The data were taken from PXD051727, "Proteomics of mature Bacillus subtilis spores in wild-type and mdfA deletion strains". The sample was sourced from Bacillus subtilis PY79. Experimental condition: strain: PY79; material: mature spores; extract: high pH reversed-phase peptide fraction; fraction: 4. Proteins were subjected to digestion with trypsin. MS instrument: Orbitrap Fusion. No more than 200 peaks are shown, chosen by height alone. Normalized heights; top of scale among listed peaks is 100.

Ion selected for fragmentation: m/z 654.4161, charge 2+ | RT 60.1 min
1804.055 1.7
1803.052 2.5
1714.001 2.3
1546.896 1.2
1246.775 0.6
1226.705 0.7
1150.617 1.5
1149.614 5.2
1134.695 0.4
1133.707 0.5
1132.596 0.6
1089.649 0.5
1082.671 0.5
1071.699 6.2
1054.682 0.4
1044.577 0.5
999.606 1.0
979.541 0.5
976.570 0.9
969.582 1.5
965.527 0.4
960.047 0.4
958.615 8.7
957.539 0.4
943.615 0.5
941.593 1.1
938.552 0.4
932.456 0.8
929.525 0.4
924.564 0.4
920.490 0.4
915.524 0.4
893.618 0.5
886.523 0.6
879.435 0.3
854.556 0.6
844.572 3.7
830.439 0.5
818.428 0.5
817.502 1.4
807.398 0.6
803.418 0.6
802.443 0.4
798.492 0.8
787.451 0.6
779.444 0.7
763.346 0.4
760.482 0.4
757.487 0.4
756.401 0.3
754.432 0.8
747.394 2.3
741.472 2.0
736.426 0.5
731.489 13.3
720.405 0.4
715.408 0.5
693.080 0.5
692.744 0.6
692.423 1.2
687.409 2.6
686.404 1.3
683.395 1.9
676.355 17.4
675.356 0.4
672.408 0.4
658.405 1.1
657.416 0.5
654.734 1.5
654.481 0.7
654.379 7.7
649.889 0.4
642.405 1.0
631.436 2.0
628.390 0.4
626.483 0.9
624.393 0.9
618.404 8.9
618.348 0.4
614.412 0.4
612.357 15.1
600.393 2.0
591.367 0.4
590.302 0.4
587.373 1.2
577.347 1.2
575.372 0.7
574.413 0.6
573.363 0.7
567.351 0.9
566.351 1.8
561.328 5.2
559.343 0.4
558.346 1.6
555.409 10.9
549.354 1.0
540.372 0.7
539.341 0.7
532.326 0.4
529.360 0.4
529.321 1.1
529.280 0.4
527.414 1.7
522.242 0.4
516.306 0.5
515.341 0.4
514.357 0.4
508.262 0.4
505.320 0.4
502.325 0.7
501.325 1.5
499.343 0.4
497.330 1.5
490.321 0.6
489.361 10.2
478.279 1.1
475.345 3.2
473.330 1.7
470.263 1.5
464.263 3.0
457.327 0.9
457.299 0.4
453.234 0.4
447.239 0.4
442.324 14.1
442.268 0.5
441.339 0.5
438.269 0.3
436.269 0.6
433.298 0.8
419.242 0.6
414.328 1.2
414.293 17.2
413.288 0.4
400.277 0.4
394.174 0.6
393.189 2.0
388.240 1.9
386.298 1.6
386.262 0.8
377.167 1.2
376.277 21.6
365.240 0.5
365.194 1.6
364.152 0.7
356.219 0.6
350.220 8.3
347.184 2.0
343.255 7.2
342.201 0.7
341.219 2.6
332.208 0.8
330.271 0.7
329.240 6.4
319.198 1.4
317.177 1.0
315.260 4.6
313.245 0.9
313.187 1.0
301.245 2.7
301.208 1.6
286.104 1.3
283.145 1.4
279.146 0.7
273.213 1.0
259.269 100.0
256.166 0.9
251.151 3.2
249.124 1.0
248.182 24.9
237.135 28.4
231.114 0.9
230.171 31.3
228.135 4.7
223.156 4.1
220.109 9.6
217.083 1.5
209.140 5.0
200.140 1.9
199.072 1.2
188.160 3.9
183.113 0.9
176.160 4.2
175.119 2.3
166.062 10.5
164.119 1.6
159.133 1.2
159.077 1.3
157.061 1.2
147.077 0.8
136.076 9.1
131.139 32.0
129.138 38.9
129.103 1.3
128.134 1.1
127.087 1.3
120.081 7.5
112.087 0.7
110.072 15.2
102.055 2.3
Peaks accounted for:
y1 +K[TMT6plex] 376.277
y2 +I 489.361
y3 +E 618.404
y4 +L 731.489
y5 +I 844.572
y6 +N 958.615
y7 +I 1071.699
b2 +VH 237.135
b3 +I 350.220
b4 +N 464.263
b5 +I 577.347
y3-H2O 600.393
y6-NH3 941.593
y7-NH3 1054.682
b3-H2O 332.208
b4-NH3 447.239
b7-NH3 802.443
b8-NH3 915.524
a2 209.140
a4 436.269
a5 549.354
internal INI 341.219
internal ILE 356.219
internal HIN 365.194
internal NILE 470.263
internal HINI 478.279
immonium E 102.055
immonium H 110.072
intact tag 230.171
tag reporter 128.134
tag reporter 129.138
tag reporter 131.139
Call: VHINILEIK[TMT6plex] - 99%
Modified residues: a TMT 6/10/11-plex tag on K9 | Chemical formula: C58[13C]4H107N14[15N]O15 | Mass error: +0.1 ppm | Share of listed intensity explained: 37% | Backbone bonds with an ion: 7 of 8 | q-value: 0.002 | From protein: Small ribosomal subunit protein uS3 (rpsC, P21465) | Protein's organism: Bacillus subtilis | Neutral mass: 1306.818 Da | Order taken from the database: V1-H2